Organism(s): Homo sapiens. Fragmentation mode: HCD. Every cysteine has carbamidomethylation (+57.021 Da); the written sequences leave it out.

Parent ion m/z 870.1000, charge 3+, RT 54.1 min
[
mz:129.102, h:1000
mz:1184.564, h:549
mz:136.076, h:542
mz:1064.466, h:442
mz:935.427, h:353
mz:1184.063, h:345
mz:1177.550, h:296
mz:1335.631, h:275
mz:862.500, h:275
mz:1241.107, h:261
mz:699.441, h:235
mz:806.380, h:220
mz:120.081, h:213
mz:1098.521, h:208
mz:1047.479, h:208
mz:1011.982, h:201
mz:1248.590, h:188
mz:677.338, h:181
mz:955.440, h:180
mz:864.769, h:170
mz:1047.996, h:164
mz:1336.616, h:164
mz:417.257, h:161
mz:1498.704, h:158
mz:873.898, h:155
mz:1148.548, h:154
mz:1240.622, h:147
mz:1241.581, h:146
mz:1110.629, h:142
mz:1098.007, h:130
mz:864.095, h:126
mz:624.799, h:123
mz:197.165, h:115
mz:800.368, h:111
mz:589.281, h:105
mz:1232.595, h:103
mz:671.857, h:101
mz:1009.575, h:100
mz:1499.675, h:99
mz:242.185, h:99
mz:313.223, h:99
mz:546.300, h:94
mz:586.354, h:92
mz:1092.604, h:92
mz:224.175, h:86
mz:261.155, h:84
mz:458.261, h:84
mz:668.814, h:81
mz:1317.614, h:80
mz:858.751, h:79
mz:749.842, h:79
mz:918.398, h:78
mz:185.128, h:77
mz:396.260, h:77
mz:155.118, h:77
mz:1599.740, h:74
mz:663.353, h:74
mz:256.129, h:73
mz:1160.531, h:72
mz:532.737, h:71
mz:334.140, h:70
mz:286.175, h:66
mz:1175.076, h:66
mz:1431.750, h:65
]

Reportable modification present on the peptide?
Negative.

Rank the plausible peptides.
- KLATTALYFTYSALEEEMERNK, 99%

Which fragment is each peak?
120.081 imm(F) | 129.102 y1-H2O | 136.076 imm(Y) | 185.128 int LA | 224.175 b2-H2O | 242.185 b2 | 261.155 y2 | 286.175 int LAT | 313.223 b3 | 396.260 b4-H2O | 417.257 y3 | 532.737 y8++ | 546.300 y4 | 586.354 b6 | 589.281 y9++ | 624.799 y10++ | 671.857 b12-H2O++ | 677.338 y5 | 699.441 b7 | 749.842 y12++ | 800.368 y13++ | 806.380 y6 | 862.500 b8 | 864.095 parent-H2O+++ | 873.898 y14++ | 918.398 y7-NH3 | 935.427 y7 | 955.440 y15++ | 1009.575 b9 | 1011.982 y16++ | 1047.479 y17++ | 1064.466 y8 | 1092.604 b10-H2O | 1098.007 y18++ | 1110.629 b10 | 1148.548 y19++ | 1160.531 y9-NH3 | 1175.076 y20-H2O++ | 1177.550 y9 | 1184.063 y20++ | 1184.564 y20++ isotope | 1240.622 y21++ | 1248.590 y10 | 1317.614 y11-H2O | 1335.631 y11 | 1431.750 b13 | 1498.704 y12 | 1599.740 y13

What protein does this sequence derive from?
Heme oxygenase 2 (HMOX2, P30519), residues 68 to 89.

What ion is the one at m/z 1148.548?
The ion y19++ accounts for m/z 1148.548: the last 19 residues (TTALYFTYSALEEEMERNK), charge 2+.

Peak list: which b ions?
b2, b3, b6, b7, b8, b9, b10 and b13.

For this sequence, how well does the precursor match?
Taking 870.1036 as the calculated m/z, the error equals -4.2 ppm.